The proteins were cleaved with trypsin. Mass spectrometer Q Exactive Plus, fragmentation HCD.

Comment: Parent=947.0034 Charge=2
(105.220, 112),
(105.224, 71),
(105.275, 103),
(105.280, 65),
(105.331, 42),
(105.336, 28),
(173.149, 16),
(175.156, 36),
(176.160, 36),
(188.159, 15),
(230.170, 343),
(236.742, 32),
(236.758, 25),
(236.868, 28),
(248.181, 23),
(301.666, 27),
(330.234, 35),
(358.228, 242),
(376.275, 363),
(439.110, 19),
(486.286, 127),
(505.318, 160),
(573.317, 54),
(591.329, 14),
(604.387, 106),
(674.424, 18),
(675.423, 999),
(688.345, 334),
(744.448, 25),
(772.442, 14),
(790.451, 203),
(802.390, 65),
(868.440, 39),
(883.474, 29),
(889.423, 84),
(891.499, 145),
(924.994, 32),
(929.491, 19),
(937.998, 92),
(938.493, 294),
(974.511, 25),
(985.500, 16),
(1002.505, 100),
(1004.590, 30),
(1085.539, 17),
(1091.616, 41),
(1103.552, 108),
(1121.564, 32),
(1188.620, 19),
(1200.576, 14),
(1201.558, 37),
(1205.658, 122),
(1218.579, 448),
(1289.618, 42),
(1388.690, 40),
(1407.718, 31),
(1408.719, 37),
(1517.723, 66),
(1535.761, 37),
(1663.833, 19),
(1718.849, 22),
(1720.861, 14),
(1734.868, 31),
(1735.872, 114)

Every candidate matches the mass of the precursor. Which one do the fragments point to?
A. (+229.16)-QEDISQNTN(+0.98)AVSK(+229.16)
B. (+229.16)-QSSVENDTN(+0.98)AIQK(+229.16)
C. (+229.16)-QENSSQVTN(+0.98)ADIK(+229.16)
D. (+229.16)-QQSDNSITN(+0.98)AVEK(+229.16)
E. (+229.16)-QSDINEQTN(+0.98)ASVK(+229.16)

Option D: (+229.16)-QQSDNSITN(+0.98)AVEK(+229.16).

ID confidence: 99%
Identified fragments:
- cleaved tag, 230.170
- a1, 330.234
- b1, 358.228
- y1, 376.275
- b2, 486.286
- y2, 505.318
- b3, 573.317
- y3, 604.387
- y4, 675.423
- b4, 688.345
- y5-H2O, 772.442
- y5, 790.451
- b5, 802.390
- b6, 889.423
- y6, 891.499
- parent-H2O(2+), 937.998
- parent-NH3(2+), 938.493
- a7, 974.511
- b7, 1002.505
- y7, 1004.590
- b8-H2O, 1085.539
- y8, 1091.616
- b8, 1103.552
- y9-NH3, 1188.620
- b9-H2O, 1200.576
- b9-NH3, 1201.558
- y9, 1205.658
- b9, 1218.579
- b10, 1289.618
- b11, 1388.690
- y11, 1407.718
- y11+i, 1408.719
- b12, 1517.723
- y12, 1535.761